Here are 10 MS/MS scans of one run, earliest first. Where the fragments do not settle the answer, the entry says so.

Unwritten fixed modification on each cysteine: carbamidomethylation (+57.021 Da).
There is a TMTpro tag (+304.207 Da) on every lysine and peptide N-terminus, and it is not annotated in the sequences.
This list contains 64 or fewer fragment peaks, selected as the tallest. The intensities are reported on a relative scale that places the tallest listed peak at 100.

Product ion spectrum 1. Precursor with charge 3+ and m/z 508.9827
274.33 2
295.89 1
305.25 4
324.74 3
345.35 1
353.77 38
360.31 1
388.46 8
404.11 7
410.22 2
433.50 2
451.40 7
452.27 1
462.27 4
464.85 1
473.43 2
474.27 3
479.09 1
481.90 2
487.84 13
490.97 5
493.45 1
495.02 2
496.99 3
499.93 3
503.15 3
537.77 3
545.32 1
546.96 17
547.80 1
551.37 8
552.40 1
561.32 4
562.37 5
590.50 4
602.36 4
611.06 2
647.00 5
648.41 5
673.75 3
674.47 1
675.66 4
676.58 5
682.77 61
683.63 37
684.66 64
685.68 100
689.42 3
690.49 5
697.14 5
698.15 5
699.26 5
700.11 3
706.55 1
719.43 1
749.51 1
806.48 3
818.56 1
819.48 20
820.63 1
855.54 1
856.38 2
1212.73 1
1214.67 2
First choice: VSAQEVRK
Reliability: 99%
Assigned peaks:
353.77	y3^2
404.11	b1
451.40	y1
452.27	y1 M+1
503.15	precursor-H2O^3
537.77	b7^2
561.32	y7^2
562.37	b3
590.50	y2-NH3
689.42	y3-NH3
690.49	b4
819.48	b5
820.63	b5 M+1

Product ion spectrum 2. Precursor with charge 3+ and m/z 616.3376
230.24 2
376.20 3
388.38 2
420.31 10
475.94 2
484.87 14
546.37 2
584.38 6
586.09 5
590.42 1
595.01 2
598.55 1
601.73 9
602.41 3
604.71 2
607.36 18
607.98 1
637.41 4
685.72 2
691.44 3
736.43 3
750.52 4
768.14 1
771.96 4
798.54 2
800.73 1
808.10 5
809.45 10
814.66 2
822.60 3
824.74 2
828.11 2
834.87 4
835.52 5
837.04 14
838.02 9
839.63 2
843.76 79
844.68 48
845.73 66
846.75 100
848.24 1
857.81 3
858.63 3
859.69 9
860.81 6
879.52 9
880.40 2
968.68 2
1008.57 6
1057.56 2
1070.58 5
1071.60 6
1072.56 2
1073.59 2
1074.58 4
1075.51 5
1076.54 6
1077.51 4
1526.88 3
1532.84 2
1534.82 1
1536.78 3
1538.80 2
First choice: ATCLEEMTKR
Reliability: 90%
Assigned peaks:
376.20	b1
420.31	y4^2
484.87	y5^2
607.36	y2
637.41	b3
691.44	y3-NH3
736.43	y9^2
750.52	b4
822.60	y4-NH3
828.11	b9-H2O^2
837.04	b9^2
839.63	y4
879.52	b5
880.40	b5 M+1
968.68	y5
1008.57	b6

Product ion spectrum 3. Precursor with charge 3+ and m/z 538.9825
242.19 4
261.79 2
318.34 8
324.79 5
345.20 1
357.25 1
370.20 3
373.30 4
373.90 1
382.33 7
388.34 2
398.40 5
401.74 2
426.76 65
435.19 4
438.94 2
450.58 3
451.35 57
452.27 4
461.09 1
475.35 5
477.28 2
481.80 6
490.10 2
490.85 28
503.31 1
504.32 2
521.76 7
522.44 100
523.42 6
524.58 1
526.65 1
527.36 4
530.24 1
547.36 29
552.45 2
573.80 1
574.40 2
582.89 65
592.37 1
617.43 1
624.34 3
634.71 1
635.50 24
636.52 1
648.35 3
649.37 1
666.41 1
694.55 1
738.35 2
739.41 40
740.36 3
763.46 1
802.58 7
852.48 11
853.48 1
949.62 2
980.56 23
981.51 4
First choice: GDFDLQIAK
Reliability: 99%
Assigned peaks:
261.79	y2^2
318.34	y3^2
370.20	b4^2
382.33	y4^2
426.76	b5^2
451.35	y1
452.27	y1 M+1
477.28	b2
481.80	b6-H2O^2
490.85	b6^2
504.32	y2-H2O
522.44	y2
523.42	y2 M+1
547.36	b7^2
582.89	b8^2
624.34	b3
635.50	y3
636.52	y3 M+1
739.41	b4
740.36	b4 M+1
852.48	b5
853.48	b5 M+1
980.56	b6
981.51	b6 M+1

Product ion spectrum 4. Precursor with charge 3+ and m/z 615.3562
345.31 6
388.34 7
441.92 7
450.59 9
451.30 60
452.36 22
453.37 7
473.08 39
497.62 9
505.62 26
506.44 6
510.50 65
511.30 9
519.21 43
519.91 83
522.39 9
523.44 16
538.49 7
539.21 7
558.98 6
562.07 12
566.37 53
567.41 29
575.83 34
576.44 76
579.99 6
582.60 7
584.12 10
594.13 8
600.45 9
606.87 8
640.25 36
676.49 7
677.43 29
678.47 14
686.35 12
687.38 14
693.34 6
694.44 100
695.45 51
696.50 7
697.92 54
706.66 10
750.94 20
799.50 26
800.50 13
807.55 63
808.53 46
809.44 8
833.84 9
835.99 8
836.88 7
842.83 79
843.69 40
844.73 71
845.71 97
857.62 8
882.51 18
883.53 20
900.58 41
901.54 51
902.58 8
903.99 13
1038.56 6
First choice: FSFITHLQDK
Reliability: 99%
Assigned peaks:
441.92	b5-H2O^2
451.30	y1
473.08	y5^2
510.50	b6-H2O^2
519.21	b6^2
523.44	y6^2
539.21	b2
566.37	y2
575.83	b7^2
579.99	y7^2
640.25	b8^2
676.49	y3-H2O
677.43	y3-NH3
678.47	y3-NH3 M+1
686.35	b3
694.44	y3
695.45	y3 M+1
799.50	b4
800.50	b4 M+1
807.55	y4
882.51	b5-H2O
900.58	b5

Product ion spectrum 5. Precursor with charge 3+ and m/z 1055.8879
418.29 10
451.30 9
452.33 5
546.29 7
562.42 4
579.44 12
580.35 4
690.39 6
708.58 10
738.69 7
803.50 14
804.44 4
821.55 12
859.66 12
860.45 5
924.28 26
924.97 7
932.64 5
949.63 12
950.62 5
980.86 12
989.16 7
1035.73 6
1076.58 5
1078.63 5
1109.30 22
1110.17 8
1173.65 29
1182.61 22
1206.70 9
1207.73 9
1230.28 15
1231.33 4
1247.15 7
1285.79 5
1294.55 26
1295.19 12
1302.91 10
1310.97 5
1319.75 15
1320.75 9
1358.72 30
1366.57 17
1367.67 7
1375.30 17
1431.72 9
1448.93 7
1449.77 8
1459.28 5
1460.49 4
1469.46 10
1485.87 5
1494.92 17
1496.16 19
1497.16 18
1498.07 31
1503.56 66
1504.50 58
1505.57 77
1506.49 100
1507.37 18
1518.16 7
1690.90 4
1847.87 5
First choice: LQQEGSENERIEELQEQLEQK
Reliability: 99%
Assigned peaks:
418.29	b1
451.30	y1
546.29	b2
562.42	y2-NH3
579.44	y2
580.35	y2 M+1
690.39	y3-H2O
708.58	y3
738.69	b10^2
803.50	b4
804.44	b4 M+1
821.55	y4
859.66	b12^2
924.28	y12^2 or b13^2
932.64	y5-NH3
949.63	y5
950.62	y5 M+1
980.86	b14^2
1035.73	b15-H2O^2
1076.58	b7
1078.63	y6
1109.30	b16^2
1206.70	y7
1294.55	b19^2
1310.97	y19^2
1319.75	y8
1320.75	y8 M+1
1431.72	y9-NH3
1448.93	y9
1690.90	y11

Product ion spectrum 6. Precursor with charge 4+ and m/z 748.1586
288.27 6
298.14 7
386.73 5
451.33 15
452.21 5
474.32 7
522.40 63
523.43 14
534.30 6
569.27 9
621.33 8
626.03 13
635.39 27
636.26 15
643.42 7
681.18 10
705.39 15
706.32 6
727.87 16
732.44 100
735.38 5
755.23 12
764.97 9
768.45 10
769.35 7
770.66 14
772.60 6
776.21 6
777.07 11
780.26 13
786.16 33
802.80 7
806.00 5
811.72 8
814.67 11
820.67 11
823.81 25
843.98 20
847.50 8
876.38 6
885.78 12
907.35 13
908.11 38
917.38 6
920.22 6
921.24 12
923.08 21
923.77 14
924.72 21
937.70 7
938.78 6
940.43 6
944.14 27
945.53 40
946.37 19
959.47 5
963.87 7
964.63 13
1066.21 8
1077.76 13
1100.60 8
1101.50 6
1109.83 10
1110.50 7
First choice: TALDKIEEMEM(ox)TNSHLAK
Reliability: 75%
Could also be: TALDKIEEM(ox)EMTNSHLAK (prob. 25%)
Same sequence; the site is what is uncertain.
Assigned peaks for the first candidate:
386.73	y4^2
451.33	y1
452.21	y1 M+1
522.40	y2
523.43	y2 M+1
569.27	b5^2
626.03	b6^2
635.39	y3
636.26	y3 M+1
705.39	b4
706.32	b4 M+1
732.44	y10-H2O^2
755.23	b8^2
772.60	y4
786.16	b15^3
806.00	y11^2
820.67	b9^2
1066.21	b13^2
1100.60	b14-H2O^2
1109.83	b14^2

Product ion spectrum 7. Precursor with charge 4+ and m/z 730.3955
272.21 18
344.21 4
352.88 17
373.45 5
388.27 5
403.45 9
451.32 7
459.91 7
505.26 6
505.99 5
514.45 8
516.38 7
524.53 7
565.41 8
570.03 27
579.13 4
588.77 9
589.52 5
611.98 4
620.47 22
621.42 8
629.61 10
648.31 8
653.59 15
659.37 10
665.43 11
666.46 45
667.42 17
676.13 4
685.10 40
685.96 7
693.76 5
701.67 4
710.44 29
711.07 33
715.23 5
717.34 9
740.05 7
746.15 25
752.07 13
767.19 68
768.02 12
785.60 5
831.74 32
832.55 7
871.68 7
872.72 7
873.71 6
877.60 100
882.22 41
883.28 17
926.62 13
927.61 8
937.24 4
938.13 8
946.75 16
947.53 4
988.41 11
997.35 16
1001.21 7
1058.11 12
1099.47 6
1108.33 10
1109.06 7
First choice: LFTPYTETEINEEELTKPR
Reliability: 99%
Assigned peaks:
272.21	y2
352.88	y3^2
403.45	y4^2
459.91	y5^2
514.45	b6^2
524.53	y6^2
565.41	b2
588.77	y12^3 or y7^2
629.61	b8^2
653.59	y8^2
665.43	y14^3
666.46	b3
667.42	b3 M+1
685.10	b9-H2O^2
710.44	y9^2
752.07	y16^3
767.19	y10^2
831.74	y11^2
882.22	y12^2
926.62	b5
927.61	b5 M+1
946.75	y13^2
997.35	y14^2
1001.21	b14^2
1108.33	b16^2

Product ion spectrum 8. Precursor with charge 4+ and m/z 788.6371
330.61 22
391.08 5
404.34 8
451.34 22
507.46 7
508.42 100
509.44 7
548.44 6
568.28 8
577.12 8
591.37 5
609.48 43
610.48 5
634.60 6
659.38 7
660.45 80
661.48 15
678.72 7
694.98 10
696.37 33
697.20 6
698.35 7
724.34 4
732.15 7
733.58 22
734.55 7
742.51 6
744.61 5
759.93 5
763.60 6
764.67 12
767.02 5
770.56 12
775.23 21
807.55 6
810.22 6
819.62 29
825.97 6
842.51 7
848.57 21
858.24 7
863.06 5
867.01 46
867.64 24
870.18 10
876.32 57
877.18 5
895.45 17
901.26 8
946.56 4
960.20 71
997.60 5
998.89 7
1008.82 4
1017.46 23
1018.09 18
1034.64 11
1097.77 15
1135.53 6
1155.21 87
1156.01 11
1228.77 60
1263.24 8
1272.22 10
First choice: DTLVWDTPYHTVWDCDFSTGK
Reliability: 99%
Assigned peaks:
451.34	y1
508.42	y2
509.44	y2 M+1
591.37	y3-H2O
609.48	y3
610.48	y3 M+1
696.37	y4
697.20	y4 M+1
733.58	b4
734.55	b4 M+1
759.93	y10^2
767.02	b10^2
867.01	b12^2
870.18	y12-H2O^2
960.20	b13^2
1017.46	b14^2
1034.64	b6
1097.77	b15^2
1135.53	b7
1155.21	b16^2
1228.77	b17^2
1263.24	b18-H2O^2
1272.22	b18^2

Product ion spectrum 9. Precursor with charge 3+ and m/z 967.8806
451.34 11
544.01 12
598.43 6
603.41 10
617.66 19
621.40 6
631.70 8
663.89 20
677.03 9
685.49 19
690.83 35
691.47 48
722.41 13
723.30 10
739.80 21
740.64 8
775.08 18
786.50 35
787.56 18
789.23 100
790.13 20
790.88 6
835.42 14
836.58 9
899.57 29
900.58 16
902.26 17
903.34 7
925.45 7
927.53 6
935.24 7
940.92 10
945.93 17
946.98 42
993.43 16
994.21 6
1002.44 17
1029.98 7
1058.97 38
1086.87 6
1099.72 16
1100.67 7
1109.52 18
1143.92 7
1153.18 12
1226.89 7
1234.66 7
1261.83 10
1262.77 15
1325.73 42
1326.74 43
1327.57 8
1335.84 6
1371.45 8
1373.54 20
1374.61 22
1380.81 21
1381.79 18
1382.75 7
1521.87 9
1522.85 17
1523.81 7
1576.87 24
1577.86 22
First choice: KYGEFFPVPESILTSM(ox)K
Reliability: 99%
Assigned peaks:
451.34	y1
544.01	b4^2
598.43	y2
617.66	b5^2
685.49	y3
690.83	b6^2
786.50	y4
787.56	y4 M+1
789.23	b8^2
835.42	y12^2
899.57	y5
902.26	b10^2
945.93	b11^2
1002.44	b12^2
1058.97	b13^2
1086.87	b4
1099.72	y7
1100.67	y7 M+1
1109.52	b14^2
1325.73	y9
1326.74	y9 M+1
1380.81	b6
1381.79	b6 M+1
1521.87	y11
1576.87	b8
1577.86	b8 M+1

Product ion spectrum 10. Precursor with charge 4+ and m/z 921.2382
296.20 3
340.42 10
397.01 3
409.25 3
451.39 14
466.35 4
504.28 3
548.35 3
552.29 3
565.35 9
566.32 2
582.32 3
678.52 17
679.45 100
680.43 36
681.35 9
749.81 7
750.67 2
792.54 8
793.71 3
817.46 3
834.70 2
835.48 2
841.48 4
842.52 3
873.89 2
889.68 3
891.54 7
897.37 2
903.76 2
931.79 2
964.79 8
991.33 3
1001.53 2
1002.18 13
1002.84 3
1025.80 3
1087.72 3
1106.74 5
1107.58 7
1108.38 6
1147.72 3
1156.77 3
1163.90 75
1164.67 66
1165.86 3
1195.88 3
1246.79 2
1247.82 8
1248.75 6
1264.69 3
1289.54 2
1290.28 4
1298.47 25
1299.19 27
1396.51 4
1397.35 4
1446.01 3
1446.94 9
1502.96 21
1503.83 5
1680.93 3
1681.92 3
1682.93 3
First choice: AQPFGFIDSDTDAEEERIPATPVVIPMK
Reliability: 90%
Assigned peaks:
340.42	y3^2
397.01	y4^2
451.39	y1
504.28	b2
565.35	y2-NH3
566.32	y2-NH3 M+1
582.32	y2
679.45	y3
680.43	y3 M+1
792.54	y4
793.71	y4 M+1
891.54	y5
1087.72	y7
1163.90	b18^2
1247.82	b20^2
1298.47	b21^2
1396.51	b23^2
1446.01	b24^2

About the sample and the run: Species: Homo sapiens. Experimental condition: strain: HEK293T; material: cell lysate, soluble fraction after heating; treatment: thermal gradient 42-62 °C (PISA); fraction: 3. The proteins underwent trypsin digestion. Acquisition details: instrument Orbitrap Eclipse, fragmentation CID. Fragments were measured at unit resolution, so match them within 0.5 m/z.